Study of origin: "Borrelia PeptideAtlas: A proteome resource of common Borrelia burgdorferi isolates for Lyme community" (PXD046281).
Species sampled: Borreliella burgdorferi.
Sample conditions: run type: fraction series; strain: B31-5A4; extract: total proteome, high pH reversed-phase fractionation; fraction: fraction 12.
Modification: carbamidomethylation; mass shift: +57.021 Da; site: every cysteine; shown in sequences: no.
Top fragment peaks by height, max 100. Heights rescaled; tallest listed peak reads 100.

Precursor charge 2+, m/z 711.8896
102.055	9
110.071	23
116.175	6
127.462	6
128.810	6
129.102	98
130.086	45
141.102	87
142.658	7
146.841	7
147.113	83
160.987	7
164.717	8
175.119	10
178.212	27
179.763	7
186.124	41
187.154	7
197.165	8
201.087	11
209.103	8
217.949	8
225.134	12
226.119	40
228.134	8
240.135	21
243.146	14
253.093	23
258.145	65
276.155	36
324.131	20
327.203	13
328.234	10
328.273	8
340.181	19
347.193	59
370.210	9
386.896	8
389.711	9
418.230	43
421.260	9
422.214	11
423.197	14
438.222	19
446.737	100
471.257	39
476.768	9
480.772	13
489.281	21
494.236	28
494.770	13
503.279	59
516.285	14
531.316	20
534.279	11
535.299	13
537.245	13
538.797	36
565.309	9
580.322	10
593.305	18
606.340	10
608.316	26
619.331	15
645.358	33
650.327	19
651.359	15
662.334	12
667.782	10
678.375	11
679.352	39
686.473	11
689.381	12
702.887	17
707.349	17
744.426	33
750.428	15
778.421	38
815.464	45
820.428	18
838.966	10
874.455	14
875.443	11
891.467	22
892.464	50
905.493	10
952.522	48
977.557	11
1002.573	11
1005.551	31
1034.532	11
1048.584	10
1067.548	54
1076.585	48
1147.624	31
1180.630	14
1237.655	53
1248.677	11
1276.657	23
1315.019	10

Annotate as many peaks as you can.
102.055 = E immonium; 129.102 = y1-18; 130.086 = y1-17; 147.113 = y1; 258.145 = y2-18; 276.155 = y2; 328.234 = KKA internal; 347.193 = y3; 370.210 = b3; 471.257 = b4; 476.768 = y7^2; 538.797 = b8^2; 565.309 = b9-18^2; 606.340 = FW[Oxidation]KK internal; 702.887 = p-18^2; 952.522 = y7; 1048.584 = a8; 1076.585 = b8; 1147.624 = b9; 1248.677 = y10-17; 1276.657 = b10

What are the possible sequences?
[Acetyl]-N[Deamidated]LVTFW[Oxidation]KKAEK
Reliability: good
Runners-up: none close

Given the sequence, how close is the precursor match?
Calculated m/z 711.8850 implies an error of +6.4 ppm.

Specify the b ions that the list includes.
b3, b4, b8, b9 and b10.